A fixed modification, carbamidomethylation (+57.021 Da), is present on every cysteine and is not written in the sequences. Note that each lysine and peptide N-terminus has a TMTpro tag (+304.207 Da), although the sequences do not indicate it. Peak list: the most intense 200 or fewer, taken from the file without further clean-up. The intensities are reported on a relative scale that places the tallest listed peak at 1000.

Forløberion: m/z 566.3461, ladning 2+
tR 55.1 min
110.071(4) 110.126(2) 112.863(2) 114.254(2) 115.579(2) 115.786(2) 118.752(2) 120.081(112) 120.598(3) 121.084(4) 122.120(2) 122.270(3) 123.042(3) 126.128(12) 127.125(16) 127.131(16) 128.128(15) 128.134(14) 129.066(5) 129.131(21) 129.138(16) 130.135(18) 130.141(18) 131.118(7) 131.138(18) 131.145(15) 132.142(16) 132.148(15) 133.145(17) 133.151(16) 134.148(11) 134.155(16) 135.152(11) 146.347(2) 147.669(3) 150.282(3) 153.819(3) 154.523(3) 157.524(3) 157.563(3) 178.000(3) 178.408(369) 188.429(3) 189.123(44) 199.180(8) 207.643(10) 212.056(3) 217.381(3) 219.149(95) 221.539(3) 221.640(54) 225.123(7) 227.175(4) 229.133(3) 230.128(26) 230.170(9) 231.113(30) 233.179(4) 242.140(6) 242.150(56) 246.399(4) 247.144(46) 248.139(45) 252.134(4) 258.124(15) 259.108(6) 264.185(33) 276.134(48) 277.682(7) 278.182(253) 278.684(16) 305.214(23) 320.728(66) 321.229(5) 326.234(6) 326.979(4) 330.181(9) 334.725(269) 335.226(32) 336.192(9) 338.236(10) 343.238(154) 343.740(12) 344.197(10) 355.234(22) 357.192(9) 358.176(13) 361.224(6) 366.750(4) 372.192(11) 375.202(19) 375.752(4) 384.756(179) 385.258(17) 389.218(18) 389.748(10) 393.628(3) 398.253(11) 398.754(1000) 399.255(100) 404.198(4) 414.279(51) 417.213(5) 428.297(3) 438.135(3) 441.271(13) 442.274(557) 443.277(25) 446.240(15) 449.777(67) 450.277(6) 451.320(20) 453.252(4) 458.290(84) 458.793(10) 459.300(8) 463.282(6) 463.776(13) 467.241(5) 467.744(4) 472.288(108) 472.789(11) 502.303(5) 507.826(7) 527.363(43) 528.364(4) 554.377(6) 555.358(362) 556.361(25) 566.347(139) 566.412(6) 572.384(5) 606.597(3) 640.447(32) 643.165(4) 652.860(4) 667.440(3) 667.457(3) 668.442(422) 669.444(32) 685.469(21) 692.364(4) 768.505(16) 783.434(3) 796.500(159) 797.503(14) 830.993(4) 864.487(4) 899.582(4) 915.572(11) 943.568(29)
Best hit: HILQFVA
Probability: 0.90
Lower-ranked matches: n/a
PTMs: only the fixed ones; Formula: C48[13C]7H87N11[15N]2O12; Monoisotopic mass: 1130.6773 Da; Precursor error: +0.3 ppm; Explained intensity: 66%; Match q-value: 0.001; Protein's organism: Homo sapiens; Termini: one end was not made by the enzyme
Fragment assignments:
189.123 → y2+
336.192 → y3+
442.274 → b1+
555.358 → b2+
668.442 → b3+
796.500 → b4+
398.754 → b4++
943.568 → b5+
472.288 → b5++
446.240 → y4-H2O+
389.748 → b4-H2O++
463.282 → b5-H2O++
463.776 → b5-NH3++
414.279 → a1+
527.363 → a2+
640.447 → a3+
768.505 → a4+
915.572 → a5+
566.347 → parent++
199.180 → internal IL-CO
219.149 → internal FV-CO
227.175 → internal IL
242.150 → internal LQ
247.144 → internal FV
248.139 → internal QF-CO
276.134 → internal QF
355.234 → internal ILQ
375.202 → internal QFV
389.218 → internal LQF
502.303 → internal ILQF
110.071 → imm H
120.081 → imm F
305.214 → tag ion
126.128 → tag reporter
127.125 → tag reporter
127.131 → tag reporter
128.128 → tag reporter
128.134 → tag reporter
129.131 → tag reporter
129.138 → tag reporter
130.135 → tag reporter
130.141 → tag reporter
131.138 → tag reporter
131.145 → tag reporter
132.142 → tag reporter
132.148 → tag reporter
133.145 → tag reporter
133.151 → tag reporter
134.148 → tag reporter
134.155 → tag reporter
135.152 → tag reporter
121.084 → imm F 13C
399.255 → b4++ 13C
443.277 → b1+ 13C
472.789 → b5++ 13C
528.364 → a2+ 13C
556.361 → b2+ 13C
669.444 → b3+ 13C
797.503 → b4+ 13C

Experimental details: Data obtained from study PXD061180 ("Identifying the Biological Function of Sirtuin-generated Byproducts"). Source organism: Homo sapiens. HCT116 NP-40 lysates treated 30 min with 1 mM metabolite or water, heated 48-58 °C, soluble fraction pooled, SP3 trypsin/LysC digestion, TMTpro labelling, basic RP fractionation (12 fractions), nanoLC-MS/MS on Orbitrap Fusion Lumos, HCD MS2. The sample: strain: HCT116; material: cell lysate; extract: soluble fraction after 48-58 °C heat gradient; multiplexed treatments: water control, O-acetyl-ADP-ribose, ADP-ribose, nicotinamide, NAD, AMP (1 mM each). The proteins underwent trypsin digestion. The instrument in this experiment was Orbitrap Fusion Lumos; ions were fragmented by HCD.